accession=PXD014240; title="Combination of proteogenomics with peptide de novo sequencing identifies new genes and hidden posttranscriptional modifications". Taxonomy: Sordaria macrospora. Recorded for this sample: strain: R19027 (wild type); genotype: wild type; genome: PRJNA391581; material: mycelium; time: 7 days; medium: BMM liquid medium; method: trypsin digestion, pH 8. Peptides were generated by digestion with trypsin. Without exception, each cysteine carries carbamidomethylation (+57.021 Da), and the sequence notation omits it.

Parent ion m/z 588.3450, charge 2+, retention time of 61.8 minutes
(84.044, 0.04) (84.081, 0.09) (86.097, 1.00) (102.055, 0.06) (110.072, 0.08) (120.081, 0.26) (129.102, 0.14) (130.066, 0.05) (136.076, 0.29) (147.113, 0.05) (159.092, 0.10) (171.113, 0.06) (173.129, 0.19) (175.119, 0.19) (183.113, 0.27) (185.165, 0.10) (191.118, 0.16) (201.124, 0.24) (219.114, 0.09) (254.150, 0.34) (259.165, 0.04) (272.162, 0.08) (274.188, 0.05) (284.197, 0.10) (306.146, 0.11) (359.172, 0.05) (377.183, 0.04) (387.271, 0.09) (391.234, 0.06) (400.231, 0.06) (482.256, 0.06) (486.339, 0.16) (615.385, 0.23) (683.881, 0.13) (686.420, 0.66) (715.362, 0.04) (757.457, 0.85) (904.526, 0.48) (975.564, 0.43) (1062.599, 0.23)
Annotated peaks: y1 +R = 175.119; y2 +V = 274.188; y3 +L = 387.271; y4 +V = 486.339; y5 +E = 615.385; y6 +A = 686.420; y7 +A = 757.457; y8 +F = 904.526; y9 +A = 975.564; y10 +S = 1062.599; b2 +LS = 201.124; b3 +A = 272.162; b2-H2O = 183.113; b3-H2O = 254.150; a2 = 173.129; int. AF-CO = 191.118; int. AF = 219.114; int. SAF = 306.146; int. SAFA = 377.183; imm(E-H2O) = 84.044; imm(L/I) = 86.097; imm(E) = 102.055; imm(F) = 120.081
Likeliest peptide: LSAFAAEVLVR
Match confidence: 99%
Elemental formula: C54H90N14O15
Calculated monoisotopic mass: 1174.6710 Da
Matched intensity: 81%
Bonds covered: 10 of 10
Neutral mass: 1174.675 Da